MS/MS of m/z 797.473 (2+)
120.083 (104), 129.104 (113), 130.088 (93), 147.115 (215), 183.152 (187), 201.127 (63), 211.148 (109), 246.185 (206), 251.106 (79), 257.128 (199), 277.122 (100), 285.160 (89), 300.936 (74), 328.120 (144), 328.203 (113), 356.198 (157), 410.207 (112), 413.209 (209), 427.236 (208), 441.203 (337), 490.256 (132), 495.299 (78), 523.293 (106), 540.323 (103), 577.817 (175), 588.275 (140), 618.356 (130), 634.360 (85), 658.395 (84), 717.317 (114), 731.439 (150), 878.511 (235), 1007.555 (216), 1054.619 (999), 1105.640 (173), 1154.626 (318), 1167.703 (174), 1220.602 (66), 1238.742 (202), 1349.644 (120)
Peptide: AANVALPVAALLWER
Probability correct: 90%
Modifications: none; Matched intensity: 37%; Cleavages seen: 4 of 14; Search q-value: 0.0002; Protein match: Single-stranded-DNA-specific exonuclease RecJ (recJ, A0A291KE20); Organism: Brochothrix thermosphacta; Measured neutral mass: 1592.931 Da
Interpreted peaks:
  257.128 b_3
  285.160 internal ANV
  328.203 a_4
  356.198 b_4
  410.207 b_5-17
  427.236 b_5
  523.293 b_6-17
  540.323 b_6
  1054.619 y_9
  1167.703 y_10
  1238.742 y_11

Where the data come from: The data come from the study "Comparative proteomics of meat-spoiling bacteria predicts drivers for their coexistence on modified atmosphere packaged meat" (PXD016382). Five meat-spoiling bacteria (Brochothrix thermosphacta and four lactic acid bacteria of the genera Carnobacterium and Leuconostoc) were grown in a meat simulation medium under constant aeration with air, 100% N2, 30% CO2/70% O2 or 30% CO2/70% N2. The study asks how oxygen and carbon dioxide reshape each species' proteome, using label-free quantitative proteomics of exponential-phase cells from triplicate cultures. The sample: material: bacterial cells; medium: meat simulation medium; time: exponential growth phase. Digestion enzyme: trypsin. Run on Q Exactive HF-X, fragmented with HCD.